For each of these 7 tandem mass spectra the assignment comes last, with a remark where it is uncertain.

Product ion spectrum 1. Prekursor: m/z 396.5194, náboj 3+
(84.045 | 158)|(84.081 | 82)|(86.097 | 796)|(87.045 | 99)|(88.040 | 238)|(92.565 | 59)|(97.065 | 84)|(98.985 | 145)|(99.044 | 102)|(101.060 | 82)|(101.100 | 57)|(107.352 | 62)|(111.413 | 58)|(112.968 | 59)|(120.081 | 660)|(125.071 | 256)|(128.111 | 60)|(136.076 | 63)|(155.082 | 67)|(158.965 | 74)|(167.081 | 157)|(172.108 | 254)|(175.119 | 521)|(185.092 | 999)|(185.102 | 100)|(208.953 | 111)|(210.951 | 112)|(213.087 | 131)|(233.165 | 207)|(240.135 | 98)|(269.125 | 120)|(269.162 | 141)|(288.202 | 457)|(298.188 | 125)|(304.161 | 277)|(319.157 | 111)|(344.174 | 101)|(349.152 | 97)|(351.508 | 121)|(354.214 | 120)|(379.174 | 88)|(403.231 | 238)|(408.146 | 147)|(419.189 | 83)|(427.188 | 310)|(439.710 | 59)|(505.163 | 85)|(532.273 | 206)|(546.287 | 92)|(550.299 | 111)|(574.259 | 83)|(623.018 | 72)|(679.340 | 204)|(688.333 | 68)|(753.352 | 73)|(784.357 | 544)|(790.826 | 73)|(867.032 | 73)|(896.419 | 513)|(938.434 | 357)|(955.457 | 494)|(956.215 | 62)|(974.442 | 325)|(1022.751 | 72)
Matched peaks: imm K-NH3 (84.08); imm L/I (86.10); imm D (88.04); imm F (120.08)
Match: M(+15.99)M(+15.99)SGLKFDGK(+42.01)
Assignment confidence: 0.45

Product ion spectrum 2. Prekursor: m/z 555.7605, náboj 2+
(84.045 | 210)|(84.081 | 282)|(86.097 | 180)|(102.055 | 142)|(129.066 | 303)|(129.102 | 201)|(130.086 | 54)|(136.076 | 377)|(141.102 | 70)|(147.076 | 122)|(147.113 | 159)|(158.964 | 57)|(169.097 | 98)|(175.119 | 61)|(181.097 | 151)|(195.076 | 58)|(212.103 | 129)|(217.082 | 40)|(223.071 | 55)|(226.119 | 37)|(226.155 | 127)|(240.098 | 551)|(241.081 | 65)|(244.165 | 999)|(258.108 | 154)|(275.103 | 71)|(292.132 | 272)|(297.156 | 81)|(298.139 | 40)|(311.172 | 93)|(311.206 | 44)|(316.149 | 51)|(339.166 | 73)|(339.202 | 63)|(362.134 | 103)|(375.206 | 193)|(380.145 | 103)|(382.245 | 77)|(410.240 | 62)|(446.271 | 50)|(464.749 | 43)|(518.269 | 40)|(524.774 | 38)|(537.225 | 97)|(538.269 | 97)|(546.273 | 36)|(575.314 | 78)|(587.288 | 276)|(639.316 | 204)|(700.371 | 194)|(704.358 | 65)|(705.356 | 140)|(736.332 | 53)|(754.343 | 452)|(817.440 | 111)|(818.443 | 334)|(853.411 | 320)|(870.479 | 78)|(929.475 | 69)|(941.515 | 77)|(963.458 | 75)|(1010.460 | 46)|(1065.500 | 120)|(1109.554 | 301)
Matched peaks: y(1) (147.11); y(2) (244.17); y(3) (375.21); y(4) (538.27); y(5) (639.32); y(6) (754.34); y(7) (853.41); b(2) (258.11); y(1)-H2O (129.10); y(1)-NH3 (130.09); y(2)-H2O (226.16); y(6)-H2O (736.33); y(8)-H2O (963.46); b(2)-H2O (240.10); b(2)-NH3 (241.08); b(3)-H2O (339.17); a(1) (102.06); internal DT (217.08); internal VDT-H2O (298.14); internal VDT (316.15); internal DTY-H2O (362.13); internal DTY (380.15); imm E-H2O (84.05); imm K-NH3 (84.08); imm Y (136.08)
Match: EQVDTYMPK
Assignment confidence: 0.99
Modified residues: none
Source protein: Protein translocase subunit SecY (secY, A0A060HJD1)
Residues: 461-469

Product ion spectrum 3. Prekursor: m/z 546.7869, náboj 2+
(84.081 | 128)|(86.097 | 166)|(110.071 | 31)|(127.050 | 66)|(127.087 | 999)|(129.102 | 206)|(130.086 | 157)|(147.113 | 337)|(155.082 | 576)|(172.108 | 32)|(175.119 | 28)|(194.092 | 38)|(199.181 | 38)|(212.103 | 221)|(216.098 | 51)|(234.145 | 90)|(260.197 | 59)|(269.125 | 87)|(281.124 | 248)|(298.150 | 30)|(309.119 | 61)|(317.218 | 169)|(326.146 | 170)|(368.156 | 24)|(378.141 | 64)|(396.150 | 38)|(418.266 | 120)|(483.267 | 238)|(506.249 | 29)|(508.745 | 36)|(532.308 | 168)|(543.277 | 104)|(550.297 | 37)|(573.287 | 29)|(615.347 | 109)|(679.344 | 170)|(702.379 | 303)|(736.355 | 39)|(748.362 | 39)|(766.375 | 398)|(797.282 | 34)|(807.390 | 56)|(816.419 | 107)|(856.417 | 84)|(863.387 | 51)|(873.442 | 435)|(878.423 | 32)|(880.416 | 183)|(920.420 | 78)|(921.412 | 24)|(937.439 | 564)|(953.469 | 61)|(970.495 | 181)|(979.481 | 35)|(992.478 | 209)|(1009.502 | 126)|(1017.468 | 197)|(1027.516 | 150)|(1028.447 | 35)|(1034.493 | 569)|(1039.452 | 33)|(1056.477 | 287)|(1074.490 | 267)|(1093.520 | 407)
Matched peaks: y(1) (147.11); y(2) (234.15); y(5) (543.28); y(9) (979.48); b(5) (550.30); y(1)-H2O (129.10); y(1)-NH3 (130.09); a(2) (199.18); imm K-NH3 (84.08); imm L/I (86.10); imm H (110.07)
Match: ILDHAPPDSK
Assignment confidence: 0.60
Competing matches: MELWNTGIK at M+1, probability 0.15
More than one sequence is compatible with the scan.

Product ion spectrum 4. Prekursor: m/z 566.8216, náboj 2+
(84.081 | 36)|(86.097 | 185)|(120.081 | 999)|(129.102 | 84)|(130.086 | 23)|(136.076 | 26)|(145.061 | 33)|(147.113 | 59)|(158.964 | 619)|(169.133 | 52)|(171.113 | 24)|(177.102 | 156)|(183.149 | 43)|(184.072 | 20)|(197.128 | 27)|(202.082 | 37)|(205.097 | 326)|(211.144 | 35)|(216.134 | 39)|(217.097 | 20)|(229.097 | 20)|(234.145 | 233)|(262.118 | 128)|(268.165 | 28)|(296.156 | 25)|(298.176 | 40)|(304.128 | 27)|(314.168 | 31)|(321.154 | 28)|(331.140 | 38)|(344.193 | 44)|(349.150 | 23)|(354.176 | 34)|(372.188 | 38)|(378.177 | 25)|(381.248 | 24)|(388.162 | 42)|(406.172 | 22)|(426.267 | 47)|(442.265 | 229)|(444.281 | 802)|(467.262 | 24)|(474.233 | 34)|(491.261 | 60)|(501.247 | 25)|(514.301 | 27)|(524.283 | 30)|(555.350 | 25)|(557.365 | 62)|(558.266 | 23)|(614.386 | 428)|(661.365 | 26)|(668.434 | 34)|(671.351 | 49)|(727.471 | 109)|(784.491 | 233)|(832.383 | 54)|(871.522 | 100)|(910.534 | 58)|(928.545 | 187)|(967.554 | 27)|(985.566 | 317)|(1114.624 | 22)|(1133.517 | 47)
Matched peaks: y(1) (147.11); y(2) (234.15); y(4) (444.28); y(5) (557.37); y(6) (614.39); y(7) (727.47); y(8) (784.49); y(9) (871.52); y(10) (928.55); y(11) (985.57); b(2) (205.10); b(3) (262.12); b(4) (349.15); b(5) (406.17); y(1)-H2O (129.10); y(1)-NH3 (130.09); y(2)-H2O (216.13); y(4)-H2O (426.27); y(10)-H2O (910.53); y(11)-H2O (967.55); b(4)-H2O (331.14); b(5)-H2O (388.16); b(6)-H2O (501.25); b(7)-H2O (558.27); b(8)-H2O (671.35); a(2) (177.10); a(4) (321.15); a(5) (378.18); internal GS (145.06); internal GL (171.11); internal LP-CO (183.15); internal GGS-H2O (184.07); internal GGS (202.08); internal LP (211.14); internal GLP (268.17); internal PIS (298.18); internal LGLP (381.25); imm K-NH3 (84.08); imm L/I (86.10); imm F (120.08)
Match: FGGSGLGLPISK
Assignment confidence: 0.99
Modified residues: none
Source protein: histidine kinase (NVIE_001570, A0A060HME2)
Residues: 589-600

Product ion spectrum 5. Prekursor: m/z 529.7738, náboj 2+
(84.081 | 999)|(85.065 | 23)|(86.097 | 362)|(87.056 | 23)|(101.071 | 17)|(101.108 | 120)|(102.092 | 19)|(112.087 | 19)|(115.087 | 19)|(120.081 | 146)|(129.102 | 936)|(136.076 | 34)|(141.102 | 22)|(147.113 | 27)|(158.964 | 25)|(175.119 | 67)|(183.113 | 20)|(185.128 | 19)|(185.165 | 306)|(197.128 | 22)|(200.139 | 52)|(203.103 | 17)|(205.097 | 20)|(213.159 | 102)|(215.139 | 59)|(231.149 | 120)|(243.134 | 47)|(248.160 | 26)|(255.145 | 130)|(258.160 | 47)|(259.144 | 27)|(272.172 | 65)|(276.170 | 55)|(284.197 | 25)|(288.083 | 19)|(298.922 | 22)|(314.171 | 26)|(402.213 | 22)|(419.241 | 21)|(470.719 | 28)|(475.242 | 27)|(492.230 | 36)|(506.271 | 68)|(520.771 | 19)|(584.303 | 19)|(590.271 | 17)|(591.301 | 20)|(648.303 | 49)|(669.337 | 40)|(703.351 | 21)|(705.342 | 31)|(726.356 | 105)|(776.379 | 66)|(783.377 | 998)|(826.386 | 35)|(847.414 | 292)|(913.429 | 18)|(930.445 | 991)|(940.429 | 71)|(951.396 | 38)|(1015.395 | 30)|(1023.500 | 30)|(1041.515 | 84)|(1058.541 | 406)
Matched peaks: y(1) (175.12); y(2) (272.17); y(3) (419.24); y(4) (506.27); y(5) (669.34); y(6) (726.36); y(7) (783.38); y(8) (930.45); b(2) (276.17); y(2)-NH3 (255.15); y(3)-NH3 (402.21); b(2)-H2O (258.16); b(2)-NH3 (259.14); a(1) (101.11); prec-H2O^2 (520.77); prec (1058.54); imm K-NH3 (84.08); imm R-NH3 (112.09); imm F (120.08); imm Y (136.08)
Match: KFGGYSFPR
Assignment confidence: 0.99
Modified residues: none
Source protein: succinate dehydrogenase (sdhA, A0A060HMQ1)
Residues: 119-127

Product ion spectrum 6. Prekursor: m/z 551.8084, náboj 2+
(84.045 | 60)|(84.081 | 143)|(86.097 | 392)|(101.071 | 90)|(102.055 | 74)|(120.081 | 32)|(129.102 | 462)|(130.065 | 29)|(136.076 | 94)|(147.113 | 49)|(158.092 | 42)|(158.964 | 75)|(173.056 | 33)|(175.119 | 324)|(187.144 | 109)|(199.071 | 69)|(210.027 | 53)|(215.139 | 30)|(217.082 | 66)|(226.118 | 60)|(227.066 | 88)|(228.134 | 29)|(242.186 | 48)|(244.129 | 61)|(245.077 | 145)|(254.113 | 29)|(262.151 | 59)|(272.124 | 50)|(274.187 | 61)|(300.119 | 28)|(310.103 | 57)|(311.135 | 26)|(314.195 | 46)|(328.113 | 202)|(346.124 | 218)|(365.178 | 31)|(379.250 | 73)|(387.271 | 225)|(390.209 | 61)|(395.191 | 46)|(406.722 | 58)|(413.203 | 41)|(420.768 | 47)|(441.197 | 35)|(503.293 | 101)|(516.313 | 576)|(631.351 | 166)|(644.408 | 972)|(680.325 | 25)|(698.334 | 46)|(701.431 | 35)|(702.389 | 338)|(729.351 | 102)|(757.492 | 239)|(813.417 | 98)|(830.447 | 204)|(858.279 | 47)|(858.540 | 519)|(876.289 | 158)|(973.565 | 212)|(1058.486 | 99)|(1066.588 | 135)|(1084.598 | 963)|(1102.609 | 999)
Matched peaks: y(1) (175.12); y(2) (274.19); y(3) (387.27); y(4) (516.31); y(5) (644.41); y(6) (757.49); y(6)^2 (379.25); y(7) (858.54); y(8) (973.57); b(2) (245.08); b(3) (346.12); y(1)-NH3 (158.09); y(5)-NH3^2 (314.20); y(7)-H2O^2 (420.77); b(2)-H2O (227.07); b(3)-H2O (328.11); b(4)-H2O (441.20); b(6)-H2O (698.33); a(1) (102.06); a(2) (217.08); prec (1102.61); internal TL-CO (187.14); internal TL (215.14); internal LK (242.19); imm E-H2O (84.05); imm K-NH3 (84.08); imm L/I (86.10)
Match: EDTLKEIVR
Assignment confidence: 0.99
Modified residues: none
Source protein: A-type ATP synthase subunit A (atpA, A0A060HN08)
Residues: 470-478

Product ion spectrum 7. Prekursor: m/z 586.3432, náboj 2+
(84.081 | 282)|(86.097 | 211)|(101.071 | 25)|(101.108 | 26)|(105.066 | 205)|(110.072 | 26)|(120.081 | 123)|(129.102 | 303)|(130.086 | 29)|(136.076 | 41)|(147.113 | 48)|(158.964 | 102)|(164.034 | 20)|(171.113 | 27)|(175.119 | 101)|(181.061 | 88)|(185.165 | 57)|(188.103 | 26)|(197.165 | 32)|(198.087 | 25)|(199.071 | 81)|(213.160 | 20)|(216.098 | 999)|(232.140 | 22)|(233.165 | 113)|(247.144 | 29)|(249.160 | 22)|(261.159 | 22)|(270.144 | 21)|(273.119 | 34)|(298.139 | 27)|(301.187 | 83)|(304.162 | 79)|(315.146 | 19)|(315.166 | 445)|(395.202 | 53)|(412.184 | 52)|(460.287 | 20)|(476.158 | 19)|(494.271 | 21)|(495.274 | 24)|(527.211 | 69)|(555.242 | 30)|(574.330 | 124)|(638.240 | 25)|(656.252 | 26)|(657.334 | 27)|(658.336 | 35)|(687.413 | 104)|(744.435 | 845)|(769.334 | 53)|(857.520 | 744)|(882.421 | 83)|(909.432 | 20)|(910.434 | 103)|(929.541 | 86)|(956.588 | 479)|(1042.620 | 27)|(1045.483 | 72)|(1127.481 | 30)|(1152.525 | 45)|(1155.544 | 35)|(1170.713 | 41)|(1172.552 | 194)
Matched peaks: y(1) (175.12); y(4) (460.29); y(5) (574.33); y(6) (687.41); y(7) (744.44); y(8) (857.52); y(9) (956.59); b(2) (216.10); b(3) (315.17); b(2)-H2O (198.09); b(2)-NH3 (199.07); b(3)-NH3 (298.14); a(2) (188.10); internal IG (171.11); internal VI-CO (185.17); internal VI (213.16); imm L/I (86.10); imm Q (101.07)
Match: SQVIGINTAIR
Assignment confidence: 0.99
Modified residues: none
Source protein: Putative 2-alkenal reductase (NVIE_011300, A0A060HP70)
Residues: 245-255

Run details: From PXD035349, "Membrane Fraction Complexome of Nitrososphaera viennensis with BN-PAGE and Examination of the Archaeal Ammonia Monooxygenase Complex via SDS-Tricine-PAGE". Source organism: Nitrososphaera viennensis EN76. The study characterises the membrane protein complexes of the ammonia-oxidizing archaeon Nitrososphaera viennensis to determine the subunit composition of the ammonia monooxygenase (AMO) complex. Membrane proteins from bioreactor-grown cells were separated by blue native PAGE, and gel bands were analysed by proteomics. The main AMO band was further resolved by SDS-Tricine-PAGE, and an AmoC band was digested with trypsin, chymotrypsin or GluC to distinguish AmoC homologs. The proteins had been digested by trypsin. The instrument was Q Exactive HF. Charge deconvolution was applied to those fragments whose charge was readable.